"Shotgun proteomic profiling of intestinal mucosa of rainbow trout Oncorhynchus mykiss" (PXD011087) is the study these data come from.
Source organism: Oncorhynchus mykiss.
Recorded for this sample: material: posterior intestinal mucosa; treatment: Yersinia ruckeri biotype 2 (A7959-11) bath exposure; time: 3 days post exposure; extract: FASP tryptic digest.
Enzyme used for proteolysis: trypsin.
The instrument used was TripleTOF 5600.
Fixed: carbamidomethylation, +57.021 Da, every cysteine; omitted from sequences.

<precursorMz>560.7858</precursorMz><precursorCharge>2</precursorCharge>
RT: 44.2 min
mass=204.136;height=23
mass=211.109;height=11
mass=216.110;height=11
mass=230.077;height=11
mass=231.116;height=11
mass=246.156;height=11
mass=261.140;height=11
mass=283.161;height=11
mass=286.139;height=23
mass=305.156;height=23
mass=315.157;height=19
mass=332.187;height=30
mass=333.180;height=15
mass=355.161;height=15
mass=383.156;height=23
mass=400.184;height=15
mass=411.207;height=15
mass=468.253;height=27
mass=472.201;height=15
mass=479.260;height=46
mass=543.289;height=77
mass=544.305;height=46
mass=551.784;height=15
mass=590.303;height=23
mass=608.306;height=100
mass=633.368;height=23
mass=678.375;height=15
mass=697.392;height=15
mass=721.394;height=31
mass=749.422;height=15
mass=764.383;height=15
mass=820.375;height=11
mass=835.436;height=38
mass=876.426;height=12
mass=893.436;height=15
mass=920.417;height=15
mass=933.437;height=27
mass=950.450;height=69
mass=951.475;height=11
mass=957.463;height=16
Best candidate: GLDNIEFQGK
Match probability: 99%
Chemical formula: C49H77N13O17
Precursor error: +0.9 ppm
Share of listed intensity explained: 49%
Cleavages seen: 7 of 9
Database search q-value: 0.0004
Observed mass: 1119.557 Da
Residues the ladder does not order: G1-L2, G9-K10
Fragment annotation: 204.136 is y2 | 230.077 is DN internal | 286.139 is b3 | 332.187 is y3 | 383.156 is b4-NH3 | 400.184 is b4 | 479.260 is y4 | 551.784 is precursor-H2O²⁺ | 590.303 is y5-H2O | 608.306 is y5 | 721.394 is y6 | 835.436 is y7 | 933.437 is y8-NH3 | 950.450 is y8